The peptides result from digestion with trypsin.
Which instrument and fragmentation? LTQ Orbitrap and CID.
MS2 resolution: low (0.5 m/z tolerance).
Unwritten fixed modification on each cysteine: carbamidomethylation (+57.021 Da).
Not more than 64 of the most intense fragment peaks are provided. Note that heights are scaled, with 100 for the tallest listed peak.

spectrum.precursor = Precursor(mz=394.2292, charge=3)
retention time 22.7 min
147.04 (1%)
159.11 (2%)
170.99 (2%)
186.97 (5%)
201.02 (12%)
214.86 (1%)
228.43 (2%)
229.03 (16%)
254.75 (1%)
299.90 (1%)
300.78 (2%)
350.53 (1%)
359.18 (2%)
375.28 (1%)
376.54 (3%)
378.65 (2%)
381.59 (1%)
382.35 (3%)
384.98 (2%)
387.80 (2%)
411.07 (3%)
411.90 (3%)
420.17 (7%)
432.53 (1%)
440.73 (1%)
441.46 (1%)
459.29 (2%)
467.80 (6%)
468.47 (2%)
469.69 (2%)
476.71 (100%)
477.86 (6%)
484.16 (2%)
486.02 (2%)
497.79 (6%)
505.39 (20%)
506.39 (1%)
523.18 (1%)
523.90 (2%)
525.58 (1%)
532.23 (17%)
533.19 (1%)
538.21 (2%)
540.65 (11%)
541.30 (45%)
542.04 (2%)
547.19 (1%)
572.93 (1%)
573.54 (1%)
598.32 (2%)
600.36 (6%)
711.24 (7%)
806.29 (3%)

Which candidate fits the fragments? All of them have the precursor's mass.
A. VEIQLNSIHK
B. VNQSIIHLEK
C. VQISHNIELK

Answer: A (VEIQLNSIHK). Count the b and y ions that match: 9 for A, 6 for B and 3 for C.

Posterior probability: 99%
Marked peaks:
- 484.16: y4
- 711.24: y6
- 420.17: y7²⁺
- 476.71: y8²⁺
- 541.30: y9²⁺
- 229.03: b2
- 467.80: y8-H2O²⁺
- 532.23: y9-H2O²⁺
- 201.02: a2